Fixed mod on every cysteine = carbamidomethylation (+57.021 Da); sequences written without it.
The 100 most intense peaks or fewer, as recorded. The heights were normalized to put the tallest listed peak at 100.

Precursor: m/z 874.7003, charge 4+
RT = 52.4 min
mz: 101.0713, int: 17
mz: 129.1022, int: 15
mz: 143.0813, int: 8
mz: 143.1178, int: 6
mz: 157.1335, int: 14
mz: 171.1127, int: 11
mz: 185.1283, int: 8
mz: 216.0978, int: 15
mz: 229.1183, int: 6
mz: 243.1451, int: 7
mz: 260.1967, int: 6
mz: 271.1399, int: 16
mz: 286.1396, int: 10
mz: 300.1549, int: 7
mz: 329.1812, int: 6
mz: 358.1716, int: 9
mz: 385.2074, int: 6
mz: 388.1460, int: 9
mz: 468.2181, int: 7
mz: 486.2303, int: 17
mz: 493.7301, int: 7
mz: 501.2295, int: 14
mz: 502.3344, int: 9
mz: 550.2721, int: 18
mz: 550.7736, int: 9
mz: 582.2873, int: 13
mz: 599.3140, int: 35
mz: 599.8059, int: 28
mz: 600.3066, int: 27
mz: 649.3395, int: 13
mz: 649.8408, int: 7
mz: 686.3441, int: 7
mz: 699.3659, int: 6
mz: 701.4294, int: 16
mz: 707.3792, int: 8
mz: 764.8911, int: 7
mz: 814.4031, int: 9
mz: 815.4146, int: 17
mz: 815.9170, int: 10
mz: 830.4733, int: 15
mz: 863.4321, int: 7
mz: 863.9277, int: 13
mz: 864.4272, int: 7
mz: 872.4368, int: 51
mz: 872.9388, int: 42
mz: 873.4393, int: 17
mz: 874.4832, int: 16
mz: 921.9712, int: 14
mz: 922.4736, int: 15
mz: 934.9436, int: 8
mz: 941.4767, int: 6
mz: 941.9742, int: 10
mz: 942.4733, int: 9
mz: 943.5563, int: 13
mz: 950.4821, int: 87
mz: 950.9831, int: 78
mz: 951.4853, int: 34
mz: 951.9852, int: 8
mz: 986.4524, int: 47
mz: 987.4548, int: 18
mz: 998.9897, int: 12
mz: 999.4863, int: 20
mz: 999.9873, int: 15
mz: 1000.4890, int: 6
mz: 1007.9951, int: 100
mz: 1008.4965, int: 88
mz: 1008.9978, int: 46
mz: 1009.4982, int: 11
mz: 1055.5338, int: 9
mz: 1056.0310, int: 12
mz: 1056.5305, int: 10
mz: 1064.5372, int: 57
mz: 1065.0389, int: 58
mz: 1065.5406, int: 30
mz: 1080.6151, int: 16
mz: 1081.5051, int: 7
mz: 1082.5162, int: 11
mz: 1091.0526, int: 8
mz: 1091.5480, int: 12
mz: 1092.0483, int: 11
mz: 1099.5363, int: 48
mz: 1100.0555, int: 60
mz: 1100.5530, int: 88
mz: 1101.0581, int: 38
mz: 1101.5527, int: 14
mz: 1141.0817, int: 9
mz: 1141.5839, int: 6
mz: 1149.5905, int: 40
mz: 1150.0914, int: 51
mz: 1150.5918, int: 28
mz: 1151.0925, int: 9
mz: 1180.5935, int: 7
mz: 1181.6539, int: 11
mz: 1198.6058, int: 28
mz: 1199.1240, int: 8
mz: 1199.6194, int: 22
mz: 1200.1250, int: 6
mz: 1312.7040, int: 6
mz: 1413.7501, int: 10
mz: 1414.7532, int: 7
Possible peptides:
1) AAQSQLSQGDLVVAIDGVNTDTMTHLEAQNKIK (confidence 99%)
PTMs: none | Monoisotopic mass: 3494.7675 Da | Share of listed intensity explained: 92% | Bond coverage: 27 of 32 | Order not shown by the fragments: G9-D10, A28-Q29, N30-K31, I32-K33
Peak labels: y2 = 260.1967; y4 = 502.3344; y6 = 701.4294; y7 = 830.4733; y8 = 943.5563; y9 = 1080.6151; y10 = 1181.6539; y11 = 1312.7040; y12 = 1413.7501; y12²⁺ = 707.3792; y13²⁺ = 764.8911; y14²⁺ = 815.4146; y15²⁺ = 872.4368; y16²⁺ = 921.9712; y17²⁺ = 950.4821; y18²⁺ = 1007.9951; y19²⁺ = 1064.5372; y20²⁺ = 1100.0555; y21²⁺ = 1149.5905; y22²⁺ = 1199.1240; b2 = 143.0813; b3 = 271.1399; b4 = 358.1716; b5 = 486.2303; b6 = 599.3140; b7 = 686.3441; b8 = 814.4031; b10 = 986.4524; b11 = 1099.5363; b12 = 1198.6058; y1-H2O = 129.1022; y15-H2O²⁺ = 863.4321; y15-NH3²⁺ = 863.9277; y17-H2O²⁺ = 941.4767; y17-NH3²⁺ = 941.9742; y18-H2O²⁺ = 998.9897; y18-NH3²⁺ = 999.4863; y19-H2O²⁺ = 1055.5338; y20-H2O²⁺ = 1091.0526; y20-NH3²⁺ = 1091.5480; y21-NH3²⁺ = 1141.0817; b5-H2O = 468.2181; b6-NH3 = 582.2873; b11-NH3 = 1082.5162; b12-H2O = 1180.5935; a3 = 243.1451; internal VA-CO = 143.1178; internal AI-CO = 157.1335; internal VA = 171.1127; internal AI = 185.1283; internal QS = 216.0978; internal DL = 229.1183; internal GDL = 286.1396; internal AID = 300.1549; internal SQL = 329.1812; internal GDLV = 385.2074; internal SQGD = 388.1460; imm. Q = 101.0713; y14²⁺ M+1 = 815.9170; y15-NH3²⁺ M+1 = 864.4272; y15²⁺ M+1 = 872.9388; y15²⁺ M+2 = 873.4393; y16²⁺ M+1 = 922.4736; y17-NH3²⁺ M+1 = 942.4733; y17²⁺ M+1 = 950.9831; y17²⁺ M+2 = 951.4853; y17²⁺ M+3 = 951.9852; b10 M+1 = 987.4548; y18-NH3²⁺ M+1 = 999.9873; y18-NH3²⁺ M+2 = 1000.4890; y18²⁺ M+1 = 1008.4965; y18²⁺ M+2 = 1008.9978; y18²⁺ M+3 = 1009.4982; y19-H2O²⁺ M+1 = 1056.0310; y19-H2O²⁺ M+2 = 1056.5305; y19²⁺ M+1 = 1065.0389; y19²⁺ M+2 = 1065.5406; y20-NH3²⁺ M+1 = 1092.0483; y20²⁺ M+1 = 1100.5530; y20²⁺ M+2 = 1101.0581; y20²⁺ M+3 = 1101.5527; y21-NH3²⁺ M+1 = 1141.5839; y21²⁺ M+1 = 1150.0914; y21²⁺ M+2 = 1150.5918; y21²⁺ M+3 = 1151.0925; b12 M+1 = 1199.6194; y12 M+1 = 1414.7532

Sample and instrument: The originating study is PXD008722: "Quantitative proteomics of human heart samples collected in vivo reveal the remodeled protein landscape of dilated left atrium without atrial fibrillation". Sample origin: Homo sapiens. The sample: material: right atrium biopsy; clinical group: mitral valve regurgitation; fraction: 7. Proteolysis: trypsin. Run on Q Exactive, fragmented with HCD.